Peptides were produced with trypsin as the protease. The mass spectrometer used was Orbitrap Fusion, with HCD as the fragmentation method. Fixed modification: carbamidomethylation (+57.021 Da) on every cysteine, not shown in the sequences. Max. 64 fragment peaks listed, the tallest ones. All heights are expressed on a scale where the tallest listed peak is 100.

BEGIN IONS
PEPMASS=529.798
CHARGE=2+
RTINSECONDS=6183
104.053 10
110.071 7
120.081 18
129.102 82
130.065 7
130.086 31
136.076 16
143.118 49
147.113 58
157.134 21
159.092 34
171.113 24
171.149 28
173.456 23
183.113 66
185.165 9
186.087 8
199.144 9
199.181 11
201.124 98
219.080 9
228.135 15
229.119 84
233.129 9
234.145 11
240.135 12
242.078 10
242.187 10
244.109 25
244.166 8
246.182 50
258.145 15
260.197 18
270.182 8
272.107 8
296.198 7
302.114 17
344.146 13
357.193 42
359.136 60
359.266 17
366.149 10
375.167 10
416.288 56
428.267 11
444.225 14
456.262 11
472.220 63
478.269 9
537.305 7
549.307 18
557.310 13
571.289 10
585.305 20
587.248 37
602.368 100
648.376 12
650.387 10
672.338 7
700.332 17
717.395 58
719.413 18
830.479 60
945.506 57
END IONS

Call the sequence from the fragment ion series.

Taking the precursor at m/z 529.798 with its charge of 2+, we get a neutral mass of 1057.581 Da.

Starting from water plus a proton (19.018), the y series reads from the C-terminus:
y1 147.113: +128.095 = K
y2 246.182: +99.069 = V
y3 359.266: +113.084 = L/I
y4 416.288: +57.022 = G
y5 602.368: +186.080 = W
y6 717.395: +115.027 = D
y7 830.479: +113.084 = L/I
y8 945.506: +115.027 = D
The last y ion falls 113.08 short of MH+, which corresponds to L/I

b series, reading in from the N-terminus, initial value a proton (1.007):
b2 229.119: +228.112 = maybe D + L/I, or E + V, or M + P; order not shown
b ion 700.332: +471.213 = an unread stretch
(MH+ - H2O) less the final b ion: 340.25 = an unread stretch

With a calculated mass of 1057.581 Da, LDLDWGLVK is the matched peptide. Note that the steps do not separate L from I.

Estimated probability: 99%
Peak annotations: [(147.11, "y1"), (246.18, "y2"), (359.27, "y3"), (416.29, "y4"), (602.37, "y5"), (717.40, "y6"), (830.48, "y7"), (945.51, "y8"), (229.12, "b2"), (700.33, "b6"), (129.10, "y1-H2O"), (130.09, "y1-NH3"), (201.12, "a2"), (672.34, "a6"), (143.12, "int. GL-CO"), (171.11, "int. GL"), (244.11, "int. WG"), (270.18, "int. GLV"), (302.11, "int. DW"), (344.15, "int. DLD"), (357.19, "int. WGL"), (359.14, "int. DWG"), (456.26, "int. WGLV"), (472.22, "int. LDWG"), (159.09, "Imm-W")]
Likely interfering peptide: KKPYNPMINAGAIAVASMIK/4 at m/z 530.05, with y2 260.20, y4 478.27, y5 549.31, y6 648.38, y7 719.41